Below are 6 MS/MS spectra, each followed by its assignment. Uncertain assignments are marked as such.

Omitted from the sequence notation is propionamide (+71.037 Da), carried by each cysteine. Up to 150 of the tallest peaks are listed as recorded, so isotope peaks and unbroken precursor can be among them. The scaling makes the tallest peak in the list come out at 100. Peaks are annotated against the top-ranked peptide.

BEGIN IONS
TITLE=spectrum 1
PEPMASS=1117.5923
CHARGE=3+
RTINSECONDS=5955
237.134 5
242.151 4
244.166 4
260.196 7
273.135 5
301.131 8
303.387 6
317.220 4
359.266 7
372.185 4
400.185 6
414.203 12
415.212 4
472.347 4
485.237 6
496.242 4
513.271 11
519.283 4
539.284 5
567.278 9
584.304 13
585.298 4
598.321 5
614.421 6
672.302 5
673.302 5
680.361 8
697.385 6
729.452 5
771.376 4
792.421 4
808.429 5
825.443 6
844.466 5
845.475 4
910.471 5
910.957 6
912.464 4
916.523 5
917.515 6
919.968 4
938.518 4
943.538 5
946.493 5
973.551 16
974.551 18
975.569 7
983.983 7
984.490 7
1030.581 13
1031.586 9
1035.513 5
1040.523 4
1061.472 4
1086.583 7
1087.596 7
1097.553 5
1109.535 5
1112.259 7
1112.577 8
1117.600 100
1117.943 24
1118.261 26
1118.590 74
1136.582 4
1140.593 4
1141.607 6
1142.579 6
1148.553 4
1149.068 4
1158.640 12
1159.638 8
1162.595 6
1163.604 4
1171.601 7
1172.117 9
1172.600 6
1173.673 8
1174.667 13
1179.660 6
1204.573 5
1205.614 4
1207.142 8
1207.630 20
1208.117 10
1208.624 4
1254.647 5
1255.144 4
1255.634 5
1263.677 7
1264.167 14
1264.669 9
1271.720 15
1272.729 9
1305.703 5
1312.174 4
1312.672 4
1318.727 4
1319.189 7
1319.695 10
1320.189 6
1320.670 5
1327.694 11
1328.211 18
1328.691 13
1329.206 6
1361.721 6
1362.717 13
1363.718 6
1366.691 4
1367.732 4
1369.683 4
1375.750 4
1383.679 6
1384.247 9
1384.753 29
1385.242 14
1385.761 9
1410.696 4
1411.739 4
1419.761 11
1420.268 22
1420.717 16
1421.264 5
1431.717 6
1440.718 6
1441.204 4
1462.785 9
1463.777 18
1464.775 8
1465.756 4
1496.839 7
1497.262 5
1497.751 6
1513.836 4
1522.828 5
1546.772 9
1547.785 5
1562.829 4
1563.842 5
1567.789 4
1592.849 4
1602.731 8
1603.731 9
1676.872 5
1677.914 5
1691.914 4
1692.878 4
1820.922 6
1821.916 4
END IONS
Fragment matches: 1420.268 (y26++ M+1); 1271.720 (y12); 584.304 (b6); 1030.581 (y10); 1158.640 (y11); 1327.694 (y24++); 1419.761 (y26++); 513.271 (b5); 1319.695 (y24-NH3++ M+1); 1272.729 (y12 M+1); 567.278 (b6-NH3); 1546.772 (b15); 1031.586 (y10 M+1); 1384.247 (y25++); 1207.142 (y22++); 680.361 (b7-NH3); 1159.638 (y11 M+1); 359.266 (y3); 1319.189 (y24-NH3++); 1496.839 (y14-NH3); 1263.677 (y23++); 260.196 (y2); 984.490 (b18++ M+1); 983.983 (b18++); 1171.601 (y21++); 614.421 (y6); 697.385 (b7); 400.185 (b4); 1162.595 (y21-H2O++); 1179.660 (b12); 1820.922 (b17-NH3); 825.443 (b8); 910.957 (b17-NH3++); 1320.189 (y24-NH3++ M+2); 1431.717 (b14); 1141.607 (y11-NH3); 1547.785 (b15 M+1); 910.471 (b17-H2O++); 844.466 (y8); 943.538 (y9); 729.452 (y7); 1254.647 (y23-H2O++); 808.429 (b8-NH3); 1676.872 (y15); 519.283 (internal YEIL); 242.151 (internal AAV); 1375.750 (y25-NH3++); 1513.836 (y14); 1040.523 (b19++); 472.347 (y4); 1821.916 (b17-NH3 M+1); 496.242 (b5-NH3); 1255.144 (y23-H2O++ M+1); 938.518 (b9); 845.475 (y8 M+1); 372.185 (a4)
Best candidate: VADNLAIQLAAVTEDKYEILQSVDDAAIVIK, carrying a sodium ion in place of a proton (+21.982 Da) at an undetermined site (0.90)
Protein: Interleukin enhancer-binding factor 3 (ILF3, Q12906)

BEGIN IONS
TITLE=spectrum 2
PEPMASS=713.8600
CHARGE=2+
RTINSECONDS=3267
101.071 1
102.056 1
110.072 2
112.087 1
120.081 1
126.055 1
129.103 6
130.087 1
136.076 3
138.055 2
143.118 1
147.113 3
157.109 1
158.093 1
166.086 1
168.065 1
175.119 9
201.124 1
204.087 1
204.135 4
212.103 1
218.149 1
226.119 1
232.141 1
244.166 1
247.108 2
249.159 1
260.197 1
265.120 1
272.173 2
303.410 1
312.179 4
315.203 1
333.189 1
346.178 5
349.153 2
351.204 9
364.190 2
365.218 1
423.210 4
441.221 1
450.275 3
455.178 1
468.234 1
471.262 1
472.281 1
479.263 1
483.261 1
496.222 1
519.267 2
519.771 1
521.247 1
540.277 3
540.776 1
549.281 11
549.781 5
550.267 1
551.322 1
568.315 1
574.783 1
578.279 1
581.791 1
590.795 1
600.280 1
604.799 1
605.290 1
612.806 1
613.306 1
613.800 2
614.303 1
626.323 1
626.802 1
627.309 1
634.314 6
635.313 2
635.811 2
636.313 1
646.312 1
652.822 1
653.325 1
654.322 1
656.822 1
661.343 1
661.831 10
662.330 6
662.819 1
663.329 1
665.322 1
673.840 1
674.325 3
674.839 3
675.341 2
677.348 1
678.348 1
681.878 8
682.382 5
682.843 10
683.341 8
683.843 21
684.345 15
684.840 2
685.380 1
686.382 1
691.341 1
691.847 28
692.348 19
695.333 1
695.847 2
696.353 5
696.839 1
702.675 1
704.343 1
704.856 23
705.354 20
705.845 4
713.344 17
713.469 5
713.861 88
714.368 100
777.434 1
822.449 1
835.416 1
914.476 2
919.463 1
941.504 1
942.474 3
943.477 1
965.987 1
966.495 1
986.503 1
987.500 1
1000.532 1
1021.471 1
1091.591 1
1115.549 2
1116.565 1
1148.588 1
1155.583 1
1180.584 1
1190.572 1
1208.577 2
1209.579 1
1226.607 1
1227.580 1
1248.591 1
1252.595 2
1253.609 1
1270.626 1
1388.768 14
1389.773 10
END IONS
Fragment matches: 714.368 (p++ M+1); 713.861 (p++); 704.856 (p-H2O++); 705.354 (p-H2O++ M+1); 175.119 (y1); 312.179 (y2); 423.210 (y3-H2O); 110.072 (H immonium); 1252.595 (b11); 613.800 (y10++); 1115.549 (b10); 1208.577 (y10-H2O); 1253.609 (b11 M+1); 157.109 (y1-H2O); 986.503 (b9); 604.799 (y10-H2O++); 627.309 (b11++ M+1); 112.087 (R-NH3 immonium); 677.348 (y5); 626.802 (b11++); 605.290 (y10-NH3++); 1209.579 (y10-H2O M+1); 441.221 (y3); 158.093 (y1-NH3); 479.263 (internal IVHE); 578.279 (y4); 102.056 (E immonium); 614.303 (y10++ M+1); 1226.607 (y10); 987.500 (b9 M+1); 201.124 (b2)
Best candidate: TVEGVLIVHEHR with a calcium ion in place of two protons (+37.947 Da) (unlocalised) (0.45)

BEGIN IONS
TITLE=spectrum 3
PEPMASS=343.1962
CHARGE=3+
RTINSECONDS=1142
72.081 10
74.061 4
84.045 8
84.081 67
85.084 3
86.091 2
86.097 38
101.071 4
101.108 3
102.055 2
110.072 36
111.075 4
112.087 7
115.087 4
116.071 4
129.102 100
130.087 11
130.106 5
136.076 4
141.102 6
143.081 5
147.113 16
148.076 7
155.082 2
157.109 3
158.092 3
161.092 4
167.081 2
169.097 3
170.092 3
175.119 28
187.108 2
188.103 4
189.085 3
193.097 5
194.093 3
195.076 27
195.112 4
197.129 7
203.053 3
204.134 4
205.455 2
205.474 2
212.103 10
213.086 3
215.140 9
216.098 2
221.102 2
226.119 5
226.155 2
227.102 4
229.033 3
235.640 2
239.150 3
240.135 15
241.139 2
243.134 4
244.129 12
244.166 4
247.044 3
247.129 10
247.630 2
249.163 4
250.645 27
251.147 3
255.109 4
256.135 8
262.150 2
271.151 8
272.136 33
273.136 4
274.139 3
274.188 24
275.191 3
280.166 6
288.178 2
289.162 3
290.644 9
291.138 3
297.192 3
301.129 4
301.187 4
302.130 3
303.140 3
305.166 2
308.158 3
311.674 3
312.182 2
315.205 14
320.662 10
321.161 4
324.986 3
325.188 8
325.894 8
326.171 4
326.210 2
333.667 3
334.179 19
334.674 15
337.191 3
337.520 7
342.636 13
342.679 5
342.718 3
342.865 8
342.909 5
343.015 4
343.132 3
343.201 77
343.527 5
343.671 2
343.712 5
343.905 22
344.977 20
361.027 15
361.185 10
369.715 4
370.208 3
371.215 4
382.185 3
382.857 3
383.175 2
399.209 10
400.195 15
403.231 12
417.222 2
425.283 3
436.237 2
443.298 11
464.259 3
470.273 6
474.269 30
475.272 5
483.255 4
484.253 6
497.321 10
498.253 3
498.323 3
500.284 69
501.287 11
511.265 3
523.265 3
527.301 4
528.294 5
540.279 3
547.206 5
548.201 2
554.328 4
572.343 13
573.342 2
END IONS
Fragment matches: 500.284 (y4); 84.081 (K-NH3 immonium); 272.136 (b2); 175.119 (y1); 250.645 (y4++); 274.188 (y2); 400.195 (b3); 403.231 (y3); 501.287 (y4 M+1); 72.081 (V immonium); 84.045 (E-H2O immonium); 256.135 (b4-NH3++); 112.087 (R-NH3 immonium); 337.520 (p-NH3+++); 528.294 (b4); 273.136 (b2 M+1); 483.255 (y4-NH3); 101.071 (Q immonium); 326.171 (internal PEV); 255.109 (b2-NH3); 369.715 (y6-H2O++); 85.084 (K-NH3 immonium M+1); 251.147 (y4++ M+1); 158.092 (y1-NH3); 157.109 (y1-H2O); 275.191 (y2 M+1); 511.265 (b4-NH3); 370.208 (y6-NH3++); 382.185 (b3-H2O); 101.108 (K immonium); 337.191 (p-H2O+++); 308.158 (internal PEV-H2O); 102.055 (E immonium); 436.237 (y7++)
Best candidate: RN[Deamidated]QKPEVR (0.98)
Theoretical neutral mass: 1026.5570 Da | Intensity explained: 30% | Protein: Large ribosomal subunit protein eL24 (RPL24, P83731) | Order taken from the database: none

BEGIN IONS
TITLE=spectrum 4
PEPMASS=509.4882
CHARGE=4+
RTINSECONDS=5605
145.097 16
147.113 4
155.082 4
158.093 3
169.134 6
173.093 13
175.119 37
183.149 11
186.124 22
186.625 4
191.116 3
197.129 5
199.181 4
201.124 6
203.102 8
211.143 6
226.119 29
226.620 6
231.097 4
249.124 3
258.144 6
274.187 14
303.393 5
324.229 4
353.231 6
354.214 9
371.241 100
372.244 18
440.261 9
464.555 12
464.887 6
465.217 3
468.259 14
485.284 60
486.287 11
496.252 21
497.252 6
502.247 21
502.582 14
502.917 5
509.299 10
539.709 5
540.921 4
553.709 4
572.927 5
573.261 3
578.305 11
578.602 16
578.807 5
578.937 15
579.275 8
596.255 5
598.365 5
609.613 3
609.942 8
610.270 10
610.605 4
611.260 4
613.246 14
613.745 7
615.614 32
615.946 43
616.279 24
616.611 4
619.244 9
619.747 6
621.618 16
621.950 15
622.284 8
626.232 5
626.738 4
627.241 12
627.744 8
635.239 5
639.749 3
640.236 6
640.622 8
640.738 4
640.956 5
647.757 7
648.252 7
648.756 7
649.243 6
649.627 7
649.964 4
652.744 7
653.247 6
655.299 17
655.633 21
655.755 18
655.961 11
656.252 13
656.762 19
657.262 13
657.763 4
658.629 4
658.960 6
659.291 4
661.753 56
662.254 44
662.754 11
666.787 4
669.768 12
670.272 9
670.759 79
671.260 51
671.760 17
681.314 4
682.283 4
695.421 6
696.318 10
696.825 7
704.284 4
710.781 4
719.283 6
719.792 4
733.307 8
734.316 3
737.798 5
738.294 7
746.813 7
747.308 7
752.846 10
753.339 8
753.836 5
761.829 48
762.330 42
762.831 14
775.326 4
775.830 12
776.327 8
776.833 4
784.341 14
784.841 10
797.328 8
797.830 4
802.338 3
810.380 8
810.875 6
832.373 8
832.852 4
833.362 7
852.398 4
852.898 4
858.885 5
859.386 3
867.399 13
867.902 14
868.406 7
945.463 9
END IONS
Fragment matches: 371.241 (y3); 485.284 (y4); 175.119 (y1); 186.124 (y3++); 372.244 (y3 M+1); 145.097 (a2); 274.187 (y2); 867.902 (y14++ M+1); 468.259 (y4-NH3); 173.093 (b2); 867.399 (y14++); 486.287 (y4 M+1); 354.214 (y3-NH3); 810.380 (y13++); 868.406 (y14++ M+2); 695.421 (y6); 810.875 (y13++ M+1); 353.231 (y3-H2O); 858.885 (y14-NH3++); 598.365 (y5); 155.082 (b2-H2O); 186.625 (y3++ M+1); 158.093 (y1-NH3); 859.386 (y14-NH3++ M+1)
Best candidate: ATENDIYNFFSPLNPVR, carrying a calcium ion in place of two protons (+37.947 Da) at an undetermined site (0.90)

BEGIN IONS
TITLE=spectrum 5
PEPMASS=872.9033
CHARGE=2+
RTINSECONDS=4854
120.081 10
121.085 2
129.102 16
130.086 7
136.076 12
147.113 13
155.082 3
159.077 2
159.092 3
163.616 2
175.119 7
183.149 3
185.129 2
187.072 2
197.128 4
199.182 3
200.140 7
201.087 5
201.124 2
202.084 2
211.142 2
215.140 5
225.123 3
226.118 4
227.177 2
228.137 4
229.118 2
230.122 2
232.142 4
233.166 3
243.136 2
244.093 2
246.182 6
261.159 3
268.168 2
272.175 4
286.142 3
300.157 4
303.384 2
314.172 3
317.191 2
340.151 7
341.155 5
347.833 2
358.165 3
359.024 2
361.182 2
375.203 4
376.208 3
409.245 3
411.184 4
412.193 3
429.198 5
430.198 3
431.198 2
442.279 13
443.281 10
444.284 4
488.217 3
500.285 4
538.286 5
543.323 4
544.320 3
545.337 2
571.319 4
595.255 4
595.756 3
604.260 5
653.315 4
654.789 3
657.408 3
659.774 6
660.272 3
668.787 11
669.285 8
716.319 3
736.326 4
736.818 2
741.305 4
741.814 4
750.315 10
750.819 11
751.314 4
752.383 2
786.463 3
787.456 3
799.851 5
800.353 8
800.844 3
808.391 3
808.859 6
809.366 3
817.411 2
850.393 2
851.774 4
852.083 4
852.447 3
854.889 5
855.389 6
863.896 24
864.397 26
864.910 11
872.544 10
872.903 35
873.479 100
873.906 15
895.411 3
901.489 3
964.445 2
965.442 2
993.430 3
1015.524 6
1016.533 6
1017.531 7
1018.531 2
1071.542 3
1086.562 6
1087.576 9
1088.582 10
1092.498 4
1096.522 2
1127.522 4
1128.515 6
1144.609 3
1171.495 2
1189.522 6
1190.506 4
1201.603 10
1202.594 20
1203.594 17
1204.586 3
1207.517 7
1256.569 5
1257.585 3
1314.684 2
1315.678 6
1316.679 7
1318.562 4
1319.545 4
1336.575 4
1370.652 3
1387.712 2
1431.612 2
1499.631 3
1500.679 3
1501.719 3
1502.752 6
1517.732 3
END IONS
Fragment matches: 872.903 (p++); 864.397 (p-H2O++ M+1); 863.896 (p-H2O++); 129.102 (y1-H2O); 147.113 (y1); 136.076 (Y immonium); 1207.517 (b11); 130.086 (y1-NH3); 659.774 (y11++); 1189.522 (b11-H2O); 246.182 (y2); 201.087 (b2); 538.286 (y4); 1318.562 (y11); 1319.545 (b12-NH3); 1190.506 (b11-NH3); 1336.575 (b12); 1092.498 (b10); 653.315 (y5); 1499.631 (b13); 314.172 (b3); 993.430 (b9); 716.319 (y12++); 808.391 (y14++); 409.245 (y3); 660.272 (y11++ M+1); 752.383 (y6); 1431.612 (y12); 850.393 (y7-NH3)
Best candidate: EALLGVQEDVDEYVK + a calcium ion in place of two protons (+37.947 Da) (site open) (0.90)
Protein: Reticulocalbin-2 (RCN2, Q14257)

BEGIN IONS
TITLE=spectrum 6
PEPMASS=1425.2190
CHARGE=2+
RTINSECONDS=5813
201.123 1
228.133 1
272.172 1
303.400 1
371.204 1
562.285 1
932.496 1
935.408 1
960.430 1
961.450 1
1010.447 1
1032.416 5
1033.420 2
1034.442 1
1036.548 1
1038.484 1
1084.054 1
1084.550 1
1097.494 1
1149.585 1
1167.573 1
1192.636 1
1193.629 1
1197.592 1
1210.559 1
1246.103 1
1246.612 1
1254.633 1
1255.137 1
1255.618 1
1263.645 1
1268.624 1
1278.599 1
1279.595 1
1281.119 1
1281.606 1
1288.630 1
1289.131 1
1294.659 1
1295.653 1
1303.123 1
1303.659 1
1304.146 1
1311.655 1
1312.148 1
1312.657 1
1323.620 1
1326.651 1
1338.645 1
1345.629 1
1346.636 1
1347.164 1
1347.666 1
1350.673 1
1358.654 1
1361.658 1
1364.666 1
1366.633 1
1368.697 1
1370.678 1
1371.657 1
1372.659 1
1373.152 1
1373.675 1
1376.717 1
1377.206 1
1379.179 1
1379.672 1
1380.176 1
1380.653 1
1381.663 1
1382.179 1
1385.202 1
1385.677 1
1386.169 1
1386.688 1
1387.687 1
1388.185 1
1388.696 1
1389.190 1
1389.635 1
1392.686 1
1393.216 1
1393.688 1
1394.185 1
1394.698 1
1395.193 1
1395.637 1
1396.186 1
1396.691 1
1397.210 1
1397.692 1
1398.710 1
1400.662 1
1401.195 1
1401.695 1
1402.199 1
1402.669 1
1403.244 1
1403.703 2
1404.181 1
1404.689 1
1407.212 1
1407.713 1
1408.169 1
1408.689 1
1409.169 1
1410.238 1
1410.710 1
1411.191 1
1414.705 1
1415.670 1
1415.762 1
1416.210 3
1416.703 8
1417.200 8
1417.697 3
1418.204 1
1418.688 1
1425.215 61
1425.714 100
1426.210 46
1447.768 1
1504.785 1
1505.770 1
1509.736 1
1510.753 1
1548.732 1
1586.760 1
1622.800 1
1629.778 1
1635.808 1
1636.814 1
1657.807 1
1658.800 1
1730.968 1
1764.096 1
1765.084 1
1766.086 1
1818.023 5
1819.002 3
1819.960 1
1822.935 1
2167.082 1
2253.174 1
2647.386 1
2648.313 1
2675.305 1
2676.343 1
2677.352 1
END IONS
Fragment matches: -
Best candidate: no reliable match

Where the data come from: Derived from Homo sapiens. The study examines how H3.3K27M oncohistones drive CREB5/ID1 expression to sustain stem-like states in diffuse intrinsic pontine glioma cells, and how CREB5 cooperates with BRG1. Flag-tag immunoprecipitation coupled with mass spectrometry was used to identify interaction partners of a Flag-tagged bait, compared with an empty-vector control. Cleavage enzyme: trypsin. Spectra were acquired by HCD fragmentation; the instrument was Q Exactive HF.